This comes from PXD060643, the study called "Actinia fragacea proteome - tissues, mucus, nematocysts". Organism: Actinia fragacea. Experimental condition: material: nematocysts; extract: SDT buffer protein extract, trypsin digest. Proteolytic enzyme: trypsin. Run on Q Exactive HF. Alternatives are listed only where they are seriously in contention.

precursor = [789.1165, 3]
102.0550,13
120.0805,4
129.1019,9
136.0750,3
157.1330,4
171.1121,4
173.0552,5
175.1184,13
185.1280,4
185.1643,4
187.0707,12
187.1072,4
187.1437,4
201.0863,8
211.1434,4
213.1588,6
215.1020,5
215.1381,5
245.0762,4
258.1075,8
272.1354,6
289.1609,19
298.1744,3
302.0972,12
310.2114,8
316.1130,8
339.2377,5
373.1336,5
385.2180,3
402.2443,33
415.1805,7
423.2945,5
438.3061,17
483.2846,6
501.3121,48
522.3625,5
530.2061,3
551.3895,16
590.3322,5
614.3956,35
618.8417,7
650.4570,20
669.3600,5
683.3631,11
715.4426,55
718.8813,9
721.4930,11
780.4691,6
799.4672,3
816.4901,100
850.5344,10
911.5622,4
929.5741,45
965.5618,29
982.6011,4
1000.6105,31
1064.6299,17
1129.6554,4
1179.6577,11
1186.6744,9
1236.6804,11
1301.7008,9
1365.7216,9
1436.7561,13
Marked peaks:
ion	m/z
y7	816.49
y6	715.44
y4	501.31
y8	929.57
y5	614.40
y3	402.24
y9	1000.61
b9	965.56
b6	650.46
y2	289.16
b10	1064.63
b4	438.31
b5	551.39
imm. E	102.06
y1	175.12
b14	1436.76
internal DGE	302.10
internal GE	187.07
b11	1179.66
b13++	683.36
b7	721.49
b12	1236.68
b8	850.53
y11	1186.67
y12	1301.70
b14++	718.88
b13	1365.72
internal PLV	310.21
internal AE	201.09
internal AED	316.11
internal GEA	258.11
internal VAED	415.18
b12++	618.84
internal LV	213.16
b9++	483.28
y2-NH3	272.14
internal DV	215.10
internal DGEA	373.13
b11++	590.33
internal LT	215.14
internal PLVI	423.29
internal PLVIV	522.36
internal DG	173.06
b3	339.24
internal LV-CO	185.16
internal AL-CO	157.13
y8-H2O	911.56
internal ED	245.08
internal LT-CO	187.14
b4-NH3++	211.14
y9-H2O	982.60
internal DV-CO	187.11
y10	1129.66
internal VA	171.11
internal AL	185.13
y3-NH3	385.22
y7-NH3	799.47
Peptide matches:
1) KPLVIVAEDVDGEALTTLVLNR: very high
Elemental formula: C105H181N27O34 | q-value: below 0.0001 | Source protein: 60 kDa heat shock protein, mitochondrial-like (LOC116296731, A0A6P8HZE9) | Protein positions: 278-299 | Observed mass: 2364.328 Da | Residues the ladder does not order: K1-L3